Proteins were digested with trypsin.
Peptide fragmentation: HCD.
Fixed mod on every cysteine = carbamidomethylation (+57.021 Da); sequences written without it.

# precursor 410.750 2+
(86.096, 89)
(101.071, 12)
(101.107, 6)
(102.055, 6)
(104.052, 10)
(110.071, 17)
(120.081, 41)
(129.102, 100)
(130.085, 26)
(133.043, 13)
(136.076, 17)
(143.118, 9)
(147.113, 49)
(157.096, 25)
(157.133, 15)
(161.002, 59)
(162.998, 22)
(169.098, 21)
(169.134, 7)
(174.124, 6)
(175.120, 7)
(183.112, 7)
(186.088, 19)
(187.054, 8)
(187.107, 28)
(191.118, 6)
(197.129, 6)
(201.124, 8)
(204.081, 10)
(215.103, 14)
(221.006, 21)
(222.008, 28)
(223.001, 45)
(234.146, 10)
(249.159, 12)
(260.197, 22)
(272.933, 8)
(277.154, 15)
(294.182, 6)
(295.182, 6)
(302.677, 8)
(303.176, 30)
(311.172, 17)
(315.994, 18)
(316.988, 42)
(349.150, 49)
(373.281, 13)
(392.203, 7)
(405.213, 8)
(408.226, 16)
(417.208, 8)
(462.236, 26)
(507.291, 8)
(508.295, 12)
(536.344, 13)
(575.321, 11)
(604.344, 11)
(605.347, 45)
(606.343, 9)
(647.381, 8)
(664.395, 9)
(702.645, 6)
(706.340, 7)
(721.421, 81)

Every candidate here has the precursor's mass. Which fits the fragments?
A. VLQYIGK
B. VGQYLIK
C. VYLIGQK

B, VGQYLIK.

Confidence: confident
Labelled peaks: a2 (129.102), Imm-L/I (86.096), y6 (721.421), y1 (147.113), internal-GQY (349.150), y1-NH3 (130.085), internal-GQYL (462.236), b2 (157.096), y2 (260.197), Imm-Y (136.076), y3 (373.281), y4 (536.344), Imm-Q (101.071), y5 (664.395), internal-QYL (405.213), y5-NH3 (647.381), Imm-K (101.107)